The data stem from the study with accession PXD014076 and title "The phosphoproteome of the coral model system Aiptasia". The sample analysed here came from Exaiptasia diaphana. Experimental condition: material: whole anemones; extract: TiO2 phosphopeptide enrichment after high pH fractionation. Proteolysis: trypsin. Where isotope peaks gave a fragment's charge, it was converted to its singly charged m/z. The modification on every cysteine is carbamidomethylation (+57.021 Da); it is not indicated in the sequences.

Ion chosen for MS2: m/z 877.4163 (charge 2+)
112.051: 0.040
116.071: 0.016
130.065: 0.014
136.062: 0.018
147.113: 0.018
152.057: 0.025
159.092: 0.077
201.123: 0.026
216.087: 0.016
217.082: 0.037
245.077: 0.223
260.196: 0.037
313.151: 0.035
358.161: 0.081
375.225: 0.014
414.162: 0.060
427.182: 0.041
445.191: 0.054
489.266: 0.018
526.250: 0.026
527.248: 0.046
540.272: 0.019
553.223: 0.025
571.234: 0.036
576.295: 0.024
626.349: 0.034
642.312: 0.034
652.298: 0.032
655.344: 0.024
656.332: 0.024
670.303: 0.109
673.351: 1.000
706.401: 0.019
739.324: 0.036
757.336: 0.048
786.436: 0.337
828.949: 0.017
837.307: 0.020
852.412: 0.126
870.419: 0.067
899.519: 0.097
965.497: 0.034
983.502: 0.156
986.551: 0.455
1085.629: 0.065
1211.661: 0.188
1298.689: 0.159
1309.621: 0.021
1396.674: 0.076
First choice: DELSGS[Phospho]VSILPSNDIK
ID confidence: high, 99%
Mods: phosphorylation on S6; Error: -0.1 ppm; Intensity explained: 84%; Bonds covered: 13 of 15; Source protein: DUF885 domain-containing protein (A0A913WUT2); Residues: 46-61; Protein's organism: Exaiptasia diaphana
Fragment matches: y6 at 673.35, y9 at 986.55, y7 at 786.44, b2 at 245.08, y12-H3PO4 at 1211.66, y13-H3PO4 at 1298.69, b10-H3PO4 at 983.50, b7-H3PO4 at 670.30, y8 at 899.52, b3 at 358.16, y13 at 1396.67, b9-H3PO4 at 870.42, y10 at 1085.63, int(PSND) at 414.16, b4 at 445.19, b8-H3PO4 at 757.34, int(PSNDI) at 527.25, b4-H2O at 427.18, a2 at 217.08, y2 at 260.20, b6-H3PO4 at 571.23, int(LS) at 201.12, y6-H2O at 655.34, y5 at 576.30, b8-H2O at 837.31, y1 at 147.11, y4 at 489.27, y3 at 375.23